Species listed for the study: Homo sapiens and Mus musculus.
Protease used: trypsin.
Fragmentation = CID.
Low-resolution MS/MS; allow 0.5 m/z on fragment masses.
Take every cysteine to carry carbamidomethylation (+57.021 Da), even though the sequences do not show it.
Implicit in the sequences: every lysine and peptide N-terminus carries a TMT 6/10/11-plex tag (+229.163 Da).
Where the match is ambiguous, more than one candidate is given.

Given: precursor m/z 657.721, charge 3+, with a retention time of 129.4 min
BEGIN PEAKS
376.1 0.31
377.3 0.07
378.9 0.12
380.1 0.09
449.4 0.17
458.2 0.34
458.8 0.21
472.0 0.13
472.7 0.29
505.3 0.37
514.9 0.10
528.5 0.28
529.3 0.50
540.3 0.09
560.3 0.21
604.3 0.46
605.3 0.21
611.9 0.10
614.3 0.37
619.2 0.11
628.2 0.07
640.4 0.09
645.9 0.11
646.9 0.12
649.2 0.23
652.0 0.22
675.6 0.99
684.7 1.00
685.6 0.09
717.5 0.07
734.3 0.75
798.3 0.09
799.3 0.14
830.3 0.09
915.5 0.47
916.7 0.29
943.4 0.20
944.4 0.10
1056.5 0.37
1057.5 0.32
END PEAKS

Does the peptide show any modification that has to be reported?
None to report.

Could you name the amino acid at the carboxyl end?
The residue is lysine (K).

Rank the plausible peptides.
DEADVALLPTIVEK
Reliability: 0.99

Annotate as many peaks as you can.
684.7 b11^2; 734.3 b12^2; 915.5 y6; 604.3 y3; 1056.5 b8; 505.3 y2; 458.2 y6^2; 376.1 y1; 916.7 y6 13C; 472.7 b7^2; 652.0 prec-H2O^3; 605.3 y3 13C; 943.4 b7; 514.9 y7^2; 944.4 b7 13C; 830.3 b6; 798.3 b13^2; 377.3 y1 13C; 717.5 y4; 628.2 b10^2

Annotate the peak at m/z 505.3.
The annotation at m/z 505.3 is y2, which stands for the last 2 residues (EK), charge 1+.

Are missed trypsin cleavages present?
The peptide contains none.

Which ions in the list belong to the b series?
b6, b7, b8, b10, b11, b12 and b13.